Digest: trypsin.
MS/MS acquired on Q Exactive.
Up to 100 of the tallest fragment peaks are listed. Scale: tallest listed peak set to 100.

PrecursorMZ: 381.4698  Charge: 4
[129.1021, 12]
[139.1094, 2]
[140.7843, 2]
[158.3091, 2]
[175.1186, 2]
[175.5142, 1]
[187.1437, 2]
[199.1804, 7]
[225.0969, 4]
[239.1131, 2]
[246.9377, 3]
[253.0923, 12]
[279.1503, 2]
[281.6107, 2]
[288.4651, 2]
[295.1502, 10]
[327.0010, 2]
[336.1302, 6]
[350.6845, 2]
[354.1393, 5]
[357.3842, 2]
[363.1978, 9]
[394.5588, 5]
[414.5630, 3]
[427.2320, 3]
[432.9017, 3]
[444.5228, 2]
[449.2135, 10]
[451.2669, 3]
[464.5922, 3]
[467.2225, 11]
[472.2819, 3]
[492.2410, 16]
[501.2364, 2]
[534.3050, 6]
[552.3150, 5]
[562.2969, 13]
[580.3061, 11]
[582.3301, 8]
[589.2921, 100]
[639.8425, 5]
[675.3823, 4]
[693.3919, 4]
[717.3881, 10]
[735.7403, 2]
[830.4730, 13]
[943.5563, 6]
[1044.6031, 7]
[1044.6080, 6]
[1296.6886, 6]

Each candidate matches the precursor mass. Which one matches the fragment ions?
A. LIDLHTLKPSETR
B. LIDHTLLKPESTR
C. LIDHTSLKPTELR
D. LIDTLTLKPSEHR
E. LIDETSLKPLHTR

B, LIDHTLLKPESTR.

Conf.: very high, 99%
Interpreted peaks: 175.1186: y1; 199.1804: a2; 225.0969: int(DH-CO); 239.1131: int(HT); 253.0923: int(DH); 295.1502: y5++; 336.1302: int(DHT-H2O); 350.6845: y6-NH3++; 354.1393: int(DHT); 363.1978: y3; 394.5588: y10+++; 432.9017: y11+++; 467.2225: int(IDHT); 472.2819: y8++; 492.2410: y4; 552.3150: a5; 562.2969: b5-H2O; 580.3061: b5; 582.3301: y10-H2O++; 589.2921: y5; 639.8425: y11-H2O++; 675.3823: b6-H2O; 693.3919: b6; 717.3881: y6; 830.4730: y7; 943.5563: y8; 1044.6031: y9; 1296.6886: y11